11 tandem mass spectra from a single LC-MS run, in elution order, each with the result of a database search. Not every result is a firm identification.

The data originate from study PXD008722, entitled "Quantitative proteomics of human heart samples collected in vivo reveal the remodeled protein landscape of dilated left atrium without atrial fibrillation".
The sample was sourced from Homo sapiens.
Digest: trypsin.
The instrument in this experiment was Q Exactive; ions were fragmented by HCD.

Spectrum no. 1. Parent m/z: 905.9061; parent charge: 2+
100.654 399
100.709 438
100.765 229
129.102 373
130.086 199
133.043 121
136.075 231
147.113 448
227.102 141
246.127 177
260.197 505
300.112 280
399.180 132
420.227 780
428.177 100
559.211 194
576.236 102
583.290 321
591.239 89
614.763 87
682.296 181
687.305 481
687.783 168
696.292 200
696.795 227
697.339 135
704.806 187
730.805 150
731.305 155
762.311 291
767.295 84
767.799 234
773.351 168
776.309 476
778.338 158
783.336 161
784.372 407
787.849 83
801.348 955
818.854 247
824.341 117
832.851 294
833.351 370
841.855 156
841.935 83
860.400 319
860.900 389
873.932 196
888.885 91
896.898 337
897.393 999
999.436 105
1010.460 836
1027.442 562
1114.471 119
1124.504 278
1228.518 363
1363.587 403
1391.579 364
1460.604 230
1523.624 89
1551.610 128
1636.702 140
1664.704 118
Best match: C[Pyro-carbamidomethyl]RVC[Carbamidomethyl]KNPESNYC[Carbamidomethyl]LK, 0.75 / something unlisted, 0.25
Fragment annotation: {"precursor-17(2+)": 897.393, "b6": 801.348, "y8": 1010.460, "y3": 420.227, "b8": 1027.442, "y2": 260.197, "b5": 687.305, "b12(2+)": 776.309, "y1": 147.113, "y6": 784.372, "a11": 1363.587, "y1-18": 129.102, "b13(2+) M+1": 833.351, "b11": 1391.579, "b10": 1228.518, "precursor-18(2+)": 896.898, "y4": 583.290, "b13(2+)": 832.851, "b2": 300.112, "y9": 1124.504, "b12-17(2+)": 767.799, "immonium Y": 136.075, "b11(2+) M+1": 696.795, "b11(2+)": 696.292, "y1-17": 130.086, "b4": 559.211, "b11-17(2+)": 687.783, "a6": 773.351, "b6-18": 783.336, "internal PE": 227.102, "a13": 1636.702, "y5": 697.339, "b3": 399.180, "b12": 1551.610, "immonium C(cam)": 133.043, "b9": 1114.471, "b13": 1664.704, "b13-17(2+)": 824.341, "internal NPES": 428.177, "a12": 1523.624, "internal PESNY": 591.239, "b10(2+)": 614.763}

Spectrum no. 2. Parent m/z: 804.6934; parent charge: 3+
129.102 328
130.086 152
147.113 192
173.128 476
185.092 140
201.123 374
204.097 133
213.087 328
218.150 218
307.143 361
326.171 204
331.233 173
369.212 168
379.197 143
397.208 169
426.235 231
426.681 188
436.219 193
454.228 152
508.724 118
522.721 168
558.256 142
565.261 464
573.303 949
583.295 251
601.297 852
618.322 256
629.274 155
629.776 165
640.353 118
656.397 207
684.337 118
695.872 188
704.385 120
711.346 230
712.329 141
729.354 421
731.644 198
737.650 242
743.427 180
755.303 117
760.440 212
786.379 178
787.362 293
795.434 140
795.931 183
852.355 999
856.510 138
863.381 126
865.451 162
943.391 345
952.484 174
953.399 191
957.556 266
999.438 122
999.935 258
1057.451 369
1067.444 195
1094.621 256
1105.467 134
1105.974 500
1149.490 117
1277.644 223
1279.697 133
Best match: ISPDLC[Carbamidomethyl]GRGQC[Carbamidomethyl]VNTPGDFEC[Carbamidomethyl]K picked at isotope +2, 0.85 / ISPDLC[Carbamidomethyl]GRGQ[Deamidated]C[Carbamidomethyl]VNTPGDFEC[Carbamidomethyl]K picked at isotope +1, 0.05
Fragment annotation for the leading candidate: {"y7": 852.355, "y19(2+) M+1": 1105.974, "a2": 173.128, "b2": 201.123, "y2": 307.143, "y1-18": 129.102, "y17(2+) M+1": 999.935, "internal PDL": 326.171, "y9": 1067.444, "y1": 147.113, "y8": 953.399, "y7(2+)": 426.681, "y1-17": 130.086, "y19(2+)": 1105.467, "y17(2+)": 999.438, "y6": 755.303, "y10-17": 1149.490}

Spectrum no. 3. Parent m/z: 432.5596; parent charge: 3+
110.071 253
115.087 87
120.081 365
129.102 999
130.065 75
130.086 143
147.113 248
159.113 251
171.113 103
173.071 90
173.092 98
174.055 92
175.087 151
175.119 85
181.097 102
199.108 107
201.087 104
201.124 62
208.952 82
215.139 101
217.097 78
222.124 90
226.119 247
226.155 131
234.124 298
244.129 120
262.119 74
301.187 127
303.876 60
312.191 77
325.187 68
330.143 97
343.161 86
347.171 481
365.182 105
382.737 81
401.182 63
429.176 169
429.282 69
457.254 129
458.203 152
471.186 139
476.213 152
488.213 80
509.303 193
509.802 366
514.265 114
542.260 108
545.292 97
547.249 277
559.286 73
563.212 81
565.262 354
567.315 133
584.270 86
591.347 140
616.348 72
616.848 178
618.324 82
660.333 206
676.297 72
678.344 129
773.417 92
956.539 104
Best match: NFDKILAEW[Dioxidation]K, 0.90
Fragment annotation: {"y1-18": 129.102, "y2-18": 347.171, "immonium F": 120.081, "y4": 565.262, "a2": 234.124, "y4-18": 547.249, "y1": 147.113, "y5-18": 660.333, "y3-18": 476.213, "y1-17": 130.086, "y5": 678.344, "y2": 365.182, "y6-18": 773.417, "b5": 618.324, "b4-17": 488.213, "b2": 262.119}

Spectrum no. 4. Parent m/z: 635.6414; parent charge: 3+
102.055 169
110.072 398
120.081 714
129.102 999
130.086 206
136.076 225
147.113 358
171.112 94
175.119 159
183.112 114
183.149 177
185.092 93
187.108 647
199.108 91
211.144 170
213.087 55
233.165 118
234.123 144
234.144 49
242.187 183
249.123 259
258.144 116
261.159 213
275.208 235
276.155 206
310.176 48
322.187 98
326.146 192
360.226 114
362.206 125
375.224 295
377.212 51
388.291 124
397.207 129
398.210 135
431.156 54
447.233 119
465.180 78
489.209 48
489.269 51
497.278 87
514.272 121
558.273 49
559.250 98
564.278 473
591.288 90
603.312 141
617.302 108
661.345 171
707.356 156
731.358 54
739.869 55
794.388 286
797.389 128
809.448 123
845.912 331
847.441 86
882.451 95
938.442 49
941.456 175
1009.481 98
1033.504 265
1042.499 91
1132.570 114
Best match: DVPDW[Dioxidation]KVGESVFHTTR, 0.85 / something unlisted, 0.15
Fragment annotation: {"immonium F": 120.081, "a2": 187.108, "y14(3+)": 564.278, "immonium H": 110.072, "y14(2+)": 845.912, "y9": 1033.504, "y4-17(2+)": 249.123, "y5": 661.345, "immonium E": 102.055, "y1": 175.119, "y13(2+)": 797.389, "y4": 514.272, "y10": 1132.570, "internal PDW[Dioxidation]K": 559.250, "y7": 847.441, "y12(2+)": 739.869, "internal PDW[Dioxidation]": 431.156, "y12-17(2+)": 731.358, "y3": 377.212, "y10-17(2+)": 558.273}

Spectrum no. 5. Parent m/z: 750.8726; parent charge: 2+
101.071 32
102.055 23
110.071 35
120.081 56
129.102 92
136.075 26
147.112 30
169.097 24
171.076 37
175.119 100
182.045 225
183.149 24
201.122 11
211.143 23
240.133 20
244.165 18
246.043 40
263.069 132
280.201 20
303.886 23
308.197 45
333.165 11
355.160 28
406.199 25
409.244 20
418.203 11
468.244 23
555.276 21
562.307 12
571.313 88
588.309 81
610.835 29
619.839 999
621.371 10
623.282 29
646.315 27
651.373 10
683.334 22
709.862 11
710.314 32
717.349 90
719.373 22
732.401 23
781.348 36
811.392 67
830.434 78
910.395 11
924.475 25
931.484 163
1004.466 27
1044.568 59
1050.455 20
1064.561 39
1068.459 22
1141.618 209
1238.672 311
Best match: DM[Oxidation]PPLTLEGIQDR, 0.99
Fragment annotation: {"y11(2+)": 619.839, "y11": 1238.672, "y10": 1141.618, "y8": 931.484, "b2": 263.069, "y1": 175.119, "y6": 717.349, "y10(2+)": 571.313, "y5": 588.309, "y7": 830.434, "y9": 1044.568, "internal PPL": 308.197, "immonium Q": 101.071, "y11-18(2+)": 610.835, "internal PL-28": 183.149, "immonium E": 102.055, "internal PL": 211.143, "internal PPLT": 409.244, "y10-18(2+)": 562.307, "y3": 418.203, "internal PPLTLE": 651.373}

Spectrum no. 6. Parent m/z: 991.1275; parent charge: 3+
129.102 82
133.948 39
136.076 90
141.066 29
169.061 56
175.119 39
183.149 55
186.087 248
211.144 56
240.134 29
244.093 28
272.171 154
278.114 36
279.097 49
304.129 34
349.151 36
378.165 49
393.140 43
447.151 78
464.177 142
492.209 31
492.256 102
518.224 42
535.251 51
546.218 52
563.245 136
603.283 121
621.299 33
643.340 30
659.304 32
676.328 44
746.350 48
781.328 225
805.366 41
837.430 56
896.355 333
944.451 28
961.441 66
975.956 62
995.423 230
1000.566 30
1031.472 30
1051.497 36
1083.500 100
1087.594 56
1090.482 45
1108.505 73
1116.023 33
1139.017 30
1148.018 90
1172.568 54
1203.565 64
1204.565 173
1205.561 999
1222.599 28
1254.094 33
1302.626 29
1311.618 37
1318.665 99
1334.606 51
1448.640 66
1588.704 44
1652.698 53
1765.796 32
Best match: ANYDVLESQKGIGM[Oxidation]NEPLVDC[Carbamidomethyl]EGYPR picked at isotope +1, 0.99
Fragment annotation: {"y7": 896.355, "b2": 186.087, "y8": 995.423, "y6": 781.328, "y21(2+)": 1204.565, "y2": 272.171, "b4": 464.177, "b5": 563.245, "y4": 492.256, "y19(2+)": 1083.500, "b12": 1318.665, "immonium Y": 136.076, "y20(2+)": 1148.018, "b4-17": 447.151, "y9": 1108.505, "y12": 1448.640, "y17(2+)": 975.956, "b2-17": 169.061, "internal PL": 211.144, "internal PL-28": 183.149, "y21-64(2+)": 1172.568, "y14": 1652.698, "b5-17": 546.218, "y11": 1334.606, "a5": 535.251, "internal YD": 279.097, "internal YDV": 378.165, "y14-64": 1588.704, "b6": 676.328, "internal NYD": 393.140, "b7": 805.366, "y1": 175.119, "y23(2+)": 1311.618, "y19-64(2+)": 1051.497, "internal NY": 278.114, "b3": 349.151, "y22(2+)": 1254.094, "y5": 621.299, "y20-64(2+)": 1116.023, "b16": 1765.796, "b6-17": 659.304, "internal NYDV": 492.209, "y18-17(2+)": 1031.472, "y20-18(2+)": 1139.017, "internal NE": 244.093}

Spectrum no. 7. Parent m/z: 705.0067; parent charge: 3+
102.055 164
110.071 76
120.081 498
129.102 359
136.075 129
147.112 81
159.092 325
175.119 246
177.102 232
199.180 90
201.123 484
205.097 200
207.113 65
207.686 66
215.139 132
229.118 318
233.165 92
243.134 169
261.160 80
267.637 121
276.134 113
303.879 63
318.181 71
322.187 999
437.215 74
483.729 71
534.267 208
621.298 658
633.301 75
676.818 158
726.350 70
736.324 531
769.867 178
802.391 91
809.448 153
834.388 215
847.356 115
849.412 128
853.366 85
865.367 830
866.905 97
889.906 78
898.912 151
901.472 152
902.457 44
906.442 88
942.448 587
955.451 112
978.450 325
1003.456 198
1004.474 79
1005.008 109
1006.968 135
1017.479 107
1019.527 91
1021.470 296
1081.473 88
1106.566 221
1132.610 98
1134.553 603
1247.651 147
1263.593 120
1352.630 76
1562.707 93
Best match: VEWYREGTLIEDSPDFR picked at isotope +1, 0.99
Fragment annotation: {"y2": 322.187, "y7": 865.367, "y5": 621.298, "b9": 1134.553, "y15(2+)": 942.448, "y6": 736.324, "immonium F": 120.081, "a2": 201.123, "immonium W": 159.092, "y8": 978.450, "b2": 229.118, "b8": 1021.470, "y1": 175.119, "a9": 1106.566, "y4": 534.267, "b8-18": 1003.456, "internal IE": 243.134, "immonium E": 102.055, "b10": 1247.651, "y16(2+)": 1006.968, "internal TL": 215.139, "immonium Y": 136.075, "y14(2+)": 849.412, "y4(2+)": 267.637, "y7-18": 847.356, "y3": 437.215}

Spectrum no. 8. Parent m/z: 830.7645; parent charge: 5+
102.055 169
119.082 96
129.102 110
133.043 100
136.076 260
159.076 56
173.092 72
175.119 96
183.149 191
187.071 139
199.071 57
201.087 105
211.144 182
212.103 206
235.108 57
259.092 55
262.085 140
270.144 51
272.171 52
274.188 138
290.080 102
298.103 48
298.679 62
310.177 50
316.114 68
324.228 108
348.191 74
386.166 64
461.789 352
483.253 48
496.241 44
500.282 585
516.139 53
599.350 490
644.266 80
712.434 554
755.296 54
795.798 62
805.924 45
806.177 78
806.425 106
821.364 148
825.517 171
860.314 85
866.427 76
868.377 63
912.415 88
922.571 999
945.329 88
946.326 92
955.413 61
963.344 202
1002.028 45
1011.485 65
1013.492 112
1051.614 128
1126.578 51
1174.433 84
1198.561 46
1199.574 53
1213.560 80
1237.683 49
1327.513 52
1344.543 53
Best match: AEGQSC[Carbamidomethyl]ESNPNLGYPC[Carbamidomethyl]NHVM[Oxidation]LSC[Carbamidomethyl]C[Carbamidomethyl]EGEEPLIVPEVR picked at isotope +2, 0.70 / AEGQSC[Carbamidomethyl]ESNPNLGYPC[Carbamidomethyl]N[Deamidated]HVM[Oxidation]LSC[Carbamidomethyl]C[Carbamidomethyl]EGEEPLIVPEVR picked at isotope +1, 0.10 / something unlisted, 0.20
Fragment annotation for the leading candidate: {"y8": 922.571, "y4": 500.282, "y6": 712.434, "y5": 599.350, "y8(2+)": 461.789, "immonium Y": 136.076, "internal NP": 212.103, "b9": 963.344, "internal PL-28": 183.149, "internal PL": 211.144, "y7": 825.517, "immonium E": 102.055, "internal C[Carbamidomethyl]E-28": 262.085, "internal EG": 187.071, "y2": 274.188, "y9": 1051.614, "internal PLI": 324.228, "b2": 201.087, "internal C[Carbamidomethyl]E": 290.080, "immonium C(cam)": 133.043, "y1": 175.119, "b9-17": 946.326, "b9-18": 945.329, "b11": 1174.433, "a2": 173.092, "internal EGE": 316.114, "b4": 386.166, "internal EG-28": 159.076, "internal EE": 259.092, "internal PC[Carbamidomethyl]NHVM[Oxidation]": 755.296, "b13": 1344.543, "b13-17": 1327.513, "y11": 1237.683, "y4-17": 483.253, "internal EGE-18": 298.103}

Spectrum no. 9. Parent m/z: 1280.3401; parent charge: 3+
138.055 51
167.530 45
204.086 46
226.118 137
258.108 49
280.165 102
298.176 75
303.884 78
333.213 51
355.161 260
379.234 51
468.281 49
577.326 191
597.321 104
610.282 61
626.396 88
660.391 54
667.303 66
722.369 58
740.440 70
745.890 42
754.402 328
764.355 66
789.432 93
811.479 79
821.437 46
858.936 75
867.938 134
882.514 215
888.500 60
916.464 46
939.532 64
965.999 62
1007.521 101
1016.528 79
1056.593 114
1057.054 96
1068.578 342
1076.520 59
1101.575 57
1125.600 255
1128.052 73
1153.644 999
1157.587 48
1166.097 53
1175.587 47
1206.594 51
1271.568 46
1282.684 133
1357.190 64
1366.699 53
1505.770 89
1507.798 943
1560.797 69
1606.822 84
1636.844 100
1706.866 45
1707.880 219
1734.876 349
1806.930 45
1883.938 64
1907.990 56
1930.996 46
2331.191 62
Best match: LRVSAVNAAGEGPPGETQPVTVAEPQEPPAVELDVSVK picked at isotope +1, 0.99
Fragment annotation: {"y11": 1153.644, "y14": 1507.798, "b18": 1734.876, "b11": 1068.578, "y14(2+)": 754.402, "internal EPQ": 355.161, "b12": 1125.600, "y16": 1707.880, "b9": 882.514, "y11(2+)": 577.326, "internal QP": 226.118, "b18(2+)": 867.938, "y12": 1282.684, "y10": 1056.593, "internal PVTVAE": 597.321, "internal PVT-18": 280.165, "b21-18(2+)": 1007.521, "y15": 1636.844, "b22-18(2+)": 1057.054, "y7": 789.432, "b16": 1505.770, "b6": 626.396, "b17": 1606.822, "b8": 811.479, "b21(2+)": 1016.528, "b18-18(2+)": 858.936, "internal PVT": 298.176, "b7": 740.440, "b10": 939.532, "y26(2+)": 1357.190, "b20(2+)": 965.999, "b24": 2331.191, "internal PPGETQ": 610.282, "y8": 888.500, "b23(2+)": 1101.575, "y18": 1907.990, "y6": 660.391, "b24(2+)": 1166.097, "y3": 333.213, "internal PVTVA": 468.281, "internal QE": 258.108, "b24-17(2+)": 1157.587, "b20": 1930.996, "b19(2+)": 916.464, "y17": 1806.930, "y14-17(2+)": 745.890}

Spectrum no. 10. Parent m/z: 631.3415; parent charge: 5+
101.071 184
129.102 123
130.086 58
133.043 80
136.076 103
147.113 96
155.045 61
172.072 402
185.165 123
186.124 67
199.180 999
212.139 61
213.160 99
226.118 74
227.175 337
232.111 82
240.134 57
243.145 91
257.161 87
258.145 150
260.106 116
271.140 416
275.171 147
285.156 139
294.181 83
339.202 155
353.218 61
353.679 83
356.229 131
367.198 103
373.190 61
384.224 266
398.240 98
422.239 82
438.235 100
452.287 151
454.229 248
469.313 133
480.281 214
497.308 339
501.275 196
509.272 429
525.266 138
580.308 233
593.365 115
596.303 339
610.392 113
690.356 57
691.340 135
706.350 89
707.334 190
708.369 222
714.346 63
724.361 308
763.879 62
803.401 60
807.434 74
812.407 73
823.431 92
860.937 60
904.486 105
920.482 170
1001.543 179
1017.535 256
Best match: no peptide assigned

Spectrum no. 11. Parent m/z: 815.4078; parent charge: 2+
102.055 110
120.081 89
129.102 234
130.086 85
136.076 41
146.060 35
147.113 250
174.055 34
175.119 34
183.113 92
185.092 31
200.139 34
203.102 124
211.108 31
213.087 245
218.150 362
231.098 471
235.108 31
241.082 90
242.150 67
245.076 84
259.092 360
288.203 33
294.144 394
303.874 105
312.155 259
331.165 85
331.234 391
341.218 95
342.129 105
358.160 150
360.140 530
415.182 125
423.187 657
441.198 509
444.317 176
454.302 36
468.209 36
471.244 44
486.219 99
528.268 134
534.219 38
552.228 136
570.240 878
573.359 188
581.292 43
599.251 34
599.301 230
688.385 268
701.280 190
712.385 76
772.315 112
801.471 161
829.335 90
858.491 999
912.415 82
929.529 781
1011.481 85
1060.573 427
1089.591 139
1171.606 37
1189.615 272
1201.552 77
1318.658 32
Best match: N[Ammonia-loss]LTEEMAGLDEIIAK, 0.70 / something unlisted, 0.30
Fragment annotation: {"y8": 858.491, "b5": 570.240, "y9": 929.529, "b4-18": 423.187, "internal TEE": 360.140, "b4": 441.198, "internal TE": 231.098, "y10": 1060.573, "b3-18": 294.144, "y3": 331.234, "y2": 218.150, "internal EE": 259.092, "y11": 1189.615, "y6": 688.385, "b3": 312.155, "y1": 147.113, "internal TE-18": 213.087, "y1-18": 129.102, "b6": 701.280, "y5": 573.359, "y4": 444.317, "y7": 801.471, "internal LDE": 358.160, "b5-18": 552.228, "internal GLDE": 415.182, "internal TE-28": 203.102, "b7": 772.315, "immonium E": 102.055, "internal TEE-18": 342.129, "a2": 183.113, "internal EE-18": 241.082, "b8": 829.335, "y1-17": 130.086, "internal DE": 245.076, "internal AGL": 242.150, "internal LDEI": 471.244, "y11-18": 1171.606, "y2-18": 200.139, "y12": 1318.658, "b2": 211.108}